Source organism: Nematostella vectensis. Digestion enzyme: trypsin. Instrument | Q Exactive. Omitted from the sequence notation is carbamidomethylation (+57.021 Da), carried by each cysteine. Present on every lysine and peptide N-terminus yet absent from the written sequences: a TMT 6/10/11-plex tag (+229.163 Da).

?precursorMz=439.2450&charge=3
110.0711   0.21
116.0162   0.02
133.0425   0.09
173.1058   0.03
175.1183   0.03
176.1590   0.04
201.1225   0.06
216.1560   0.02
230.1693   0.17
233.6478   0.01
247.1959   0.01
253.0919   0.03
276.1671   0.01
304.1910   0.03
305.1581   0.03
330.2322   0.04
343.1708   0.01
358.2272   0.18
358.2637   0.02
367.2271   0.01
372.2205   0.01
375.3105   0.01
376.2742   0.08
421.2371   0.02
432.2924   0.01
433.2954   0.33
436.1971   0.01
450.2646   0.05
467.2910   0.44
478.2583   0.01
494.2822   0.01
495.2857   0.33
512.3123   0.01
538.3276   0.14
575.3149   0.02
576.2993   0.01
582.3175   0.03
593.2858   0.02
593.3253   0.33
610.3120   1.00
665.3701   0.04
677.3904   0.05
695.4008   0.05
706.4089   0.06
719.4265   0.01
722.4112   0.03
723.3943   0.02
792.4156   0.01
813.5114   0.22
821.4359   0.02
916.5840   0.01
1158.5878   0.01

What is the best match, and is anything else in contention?
1. QHDLCGK [0.99]

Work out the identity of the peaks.
- 110.0711: immonium H
- 133.0425: immonium C(cam)
- 230.1693: tag ion
- 253.0919: HD internal
- 330.2322: a1
- 358.2272: b1
- 358.2637: y1-H2O
- 376.2742: y1
- 433.2954: y2
- 467.2910: a2
- 478.2583: b2-NH3
- 495.2857: b2
- 575.3149: y3-H2O
- 576.2993: y3-NH3
- 582.3175: a3
- 593.2858: b3-NH3
- 593.3253: y3
- 610.3120: b3
- 695.4008: a4
- 706.4089: y4
- 723.3943: b4
- 821.4359: y5

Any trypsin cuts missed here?
None were missed.

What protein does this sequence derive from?
glutathione transferase (NEMVEDRAFT_v1g226731, A7S182), residues 83 to 89.